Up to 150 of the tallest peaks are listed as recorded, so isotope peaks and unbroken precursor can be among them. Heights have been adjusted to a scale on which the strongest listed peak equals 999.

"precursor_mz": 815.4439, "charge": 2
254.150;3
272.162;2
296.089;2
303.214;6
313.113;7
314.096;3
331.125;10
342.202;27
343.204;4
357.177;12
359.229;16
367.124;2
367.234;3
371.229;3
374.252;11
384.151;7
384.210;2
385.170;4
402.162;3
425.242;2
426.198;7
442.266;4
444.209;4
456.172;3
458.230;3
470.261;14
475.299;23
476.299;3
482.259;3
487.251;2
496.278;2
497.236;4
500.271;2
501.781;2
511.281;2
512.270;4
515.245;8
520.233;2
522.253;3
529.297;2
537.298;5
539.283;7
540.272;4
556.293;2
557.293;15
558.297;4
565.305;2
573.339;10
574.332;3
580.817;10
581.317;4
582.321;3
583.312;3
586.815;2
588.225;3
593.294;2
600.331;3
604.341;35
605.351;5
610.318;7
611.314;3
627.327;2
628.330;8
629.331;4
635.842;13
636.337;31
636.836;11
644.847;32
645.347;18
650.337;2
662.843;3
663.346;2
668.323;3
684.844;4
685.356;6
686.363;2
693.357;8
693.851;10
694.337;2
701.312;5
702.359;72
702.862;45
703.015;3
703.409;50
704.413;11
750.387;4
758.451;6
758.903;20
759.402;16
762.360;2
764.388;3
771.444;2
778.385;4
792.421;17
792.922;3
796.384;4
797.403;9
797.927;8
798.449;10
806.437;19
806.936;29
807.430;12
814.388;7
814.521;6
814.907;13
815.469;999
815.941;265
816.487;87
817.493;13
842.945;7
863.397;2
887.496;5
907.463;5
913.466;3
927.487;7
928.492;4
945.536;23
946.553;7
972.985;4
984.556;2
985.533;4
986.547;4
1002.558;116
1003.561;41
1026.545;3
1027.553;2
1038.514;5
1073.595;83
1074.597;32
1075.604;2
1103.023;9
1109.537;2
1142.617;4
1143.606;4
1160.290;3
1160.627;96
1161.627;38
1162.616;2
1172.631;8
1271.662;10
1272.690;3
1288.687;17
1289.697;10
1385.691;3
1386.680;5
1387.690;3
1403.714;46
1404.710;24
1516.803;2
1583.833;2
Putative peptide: LLDQSAGEIVETAKR, high
Mods: none; Molecular formula: C69H120N20O25; Calculated monoisotopic mass: 1628.8733 Da; Precursor mass error: -0.1 ppm; Source protein: Small ribosomal subunit protein uS10 (rpsJ, Q1D775); Position in protein: 17-31; Order not fixed by the main ion series: E8-I9, K14-R15
What each peak is:
y2	303.214
y3	374.252
y4	475.299
y5	604.341
y6	703.409
y8	945.536
y9	1002.558
y9++	501.781
y10	1073.595
y10++	537.298
y11	1160.627
y11++	580.817
y12	1288.687
y12++	644.847
y13	1403.714
y13++	702.359
y14	1516.803
y14++	758.903
b3	342.202
b4	470.261
b5	557.293
b6	628.330
b7	685.356
b9	927.487
b10	1026.545
y9-H2O	984.556
y9-NH3	985.533
y11-H2O	1142.617
y11-NH3	1143.606
y12-NH3	1271.662
y12-H2O++	635.842
y12-NH3++	636.337
y13-H2O	1385.691
y13-NH3	1386.680
y13-H2O++	693.357
y13-NH3++	693.851
y14-NH3++	750.387
b5-H2O	539.283
b5-NH3	540.272
b6-H2O	610.318
b7-NH3	668.323
b8-H2O	796.384
a4	442.266
a5	529.297
a6	600.331
parent-H2O++	806.437
parent-NH3++	806.936
internal DQS-H2O	313.113
internal DQS	331.125
internal LDQ	357.177
internal DQSA	402.162
internal LDQS	444.209
b3 isotope	343.204
y4 isotope	476.299
b5 isotope	558.297
y11++ isotope	581.317
b6 isotope	629.331
y12-NH3++ isotope	636.836
y12++ isotope	645.347
b7 isotope	686.363
y13++ isotope	702.862
y6 isotope	704.413
y14++ isotope	759.402
parent-NH3++ isotope	807.430
b9 isotope	928.492
y9 isotope	1003.561
b10 isotope	1027.553
y10 isotope	1074.597
y10 2nd isotope	1075.604
y11 isotope	1161.627
y12 isotope	1289.697
y13-NH3 isotope	1387.690
y13 isotope	1404.710

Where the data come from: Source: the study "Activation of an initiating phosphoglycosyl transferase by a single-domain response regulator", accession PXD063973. This sample is of Myxococcus xanthus DK 1622 origin. Sample conditions: strain: DK1622 background; material: cells. Proteins were digested with trypsin. The fragmentation method was HCD, and the measurements were made on Orbitrap Exploris 480.